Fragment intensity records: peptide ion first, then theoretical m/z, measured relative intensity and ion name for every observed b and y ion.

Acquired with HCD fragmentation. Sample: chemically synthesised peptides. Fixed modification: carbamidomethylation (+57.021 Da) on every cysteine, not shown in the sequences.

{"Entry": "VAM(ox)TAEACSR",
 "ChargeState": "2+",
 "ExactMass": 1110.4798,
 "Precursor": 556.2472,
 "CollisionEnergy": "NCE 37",
 "data": [[171.11,38.6,"b2"],[175.12,23.9,"y1"],[493.22,47.2,"y4"],[622.26,38.0,"y5"],[693.30,97.7,"y6"],[794.35,100.0,"y7"]]}

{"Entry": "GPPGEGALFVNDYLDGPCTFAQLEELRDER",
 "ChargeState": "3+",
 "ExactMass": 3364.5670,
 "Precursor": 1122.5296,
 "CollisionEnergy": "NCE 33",
 "data": [[155.08,55.9,"b2"],[175.12,19.9,"y1"],[252.13,11.0,"b3"],[304.16,72.9,"y2"],[309.16,7.4,"b4"],[344.69,2.7,"y5(2+)"],[409.21,2.3,"y6(2+)"],[419.19,5.5,"y3"],[438.20,18.1,"b5"],[495.22,6.6,"b6"],[530.28,1.9,"y8(2+)"],[566.26,11.7,"b7"],[594.30,4.0,"y9(2+)"],[679.34,12.1,"b8"],[688.37,6.4,"y5"],[703.36,2.1,"y11(2+)"],[817.42,6.7,"y6"],[826.41,5.0,"b9"],[882.42,4.6,"y14(2+)"],[910.93,100.0,"y15(2+)"],[925.48,4.0,"b10"],[946.46,2.9,"y7"],[968.45,7.0,"y16(2+)"],[1024.99,2.6,"y17(2+)"],[1106.52,22.9,"y18(2+)"],[1164.03,5.8,"y19(2+)"],[1187.60,3.0,"y9"],[1221.06,7.4,"y20(2+)"],[1270.59,5.2,"y21(2+)"],[1344.12,9.5,"y22(2+)"],[1436.18,3.3,"y24(2+)"],[1464.70,6.0,"y25(2+)"],[1606.25,8.4,"y28(2+)"],[1820.86,7.9,"y15"]]}

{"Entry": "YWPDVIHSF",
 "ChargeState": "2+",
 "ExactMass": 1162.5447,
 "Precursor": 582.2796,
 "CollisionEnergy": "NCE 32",
 "data": [[166.09,22.2,"y1"],[253.12,9.3,"y2"],[350.15,27.5,"b2"],[390.18,52.9,"y3"],[407.71,29.4,"y7(2+)"],[503.26,10.2,"y4"],[602.33,10.1,"y5"],[717.36,9.2,"y6"],[814.41,100.0,"y7"]]}

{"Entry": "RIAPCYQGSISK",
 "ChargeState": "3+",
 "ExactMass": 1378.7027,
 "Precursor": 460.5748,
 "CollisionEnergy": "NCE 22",
 "data": [[147.11,24.0,"y1"],[234.14,21.0,"y2"],[299.66,16.2,"b5(2+)"],[341.23,62.8,"b3"],[391.71,8.4,"y7(2+)"],[434.26,10.4,"y4"],[473.73,6.9,"b8(2+)"],[491.28,100.0,"y5"],[520.25,12.1,"y9(2+)"],[598.31,85.9,"b5"],[619.34,51.9,"y6"],[761.38,10.0,"b6"],[782.40,40.6,"y7"]]}

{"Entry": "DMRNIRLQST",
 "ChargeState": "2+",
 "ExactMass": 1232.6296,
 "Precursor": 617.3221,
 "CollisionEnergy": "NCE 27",
 "data": [[207.10,1.8,"y2"],[247.07,0.4,"b2"],[335.16,0.5,"y3"],[393.71,0.5,"b6(2+)"],[403.18,1.1,"b3"],[448.24,0.5,"y4"],[450.25,1.1,"b7(2+)"],[494.29,1.2,"y8(2+)"],[514.28,0.7,"b8(2+)"],[517.22,0.4,"b4"],[557.79,1.6,"b9(2+)"],[559.81,100.0,"y9(2+)"],[630.30,0.9,"b5"],[717.43,1.0,"y6"],[831.47,2.2,"y7"]]}

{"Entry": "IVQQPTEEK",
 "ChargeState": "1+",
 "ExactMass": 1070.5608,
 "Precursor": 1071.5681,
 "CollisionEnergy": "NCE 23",
 "data": [[341.22,7.4,"b3"],[469.28,11.2,"b4"],[603.30,100.0,"y5"],[731.36,23.9,"y6"],[796.42,32.2,"b7"],[859.42,18.9,"y7"],[925.46,31.8,"b8"]]}

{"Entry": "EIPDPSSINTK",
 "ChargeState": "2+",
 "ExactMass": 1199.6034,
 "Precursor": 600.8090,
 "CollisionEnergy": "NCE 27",
 "data": [[147.11,0.5,"y1"],[243.13,8.0,"b2"],[248.16,0.5,"y2"],[340.19,0.1,"b3"],[362.20,1.4,"y3"],[373.71,17.6,"y7(2+)"],[431.22,1.6,"y8(2+)"],[455.21,0.2,"b4"],[475.29,0.8,"y4"],[479.75,100.0,"y9(2+)"],[536.29,1.0,"y10(2+)"],[562.32,1.4,"y5"],[649.35,1.5,"y6"],[746.40,33.9,"y7"],[861.43,4.3,"y8"],[958.48,21.9,"y9"]]}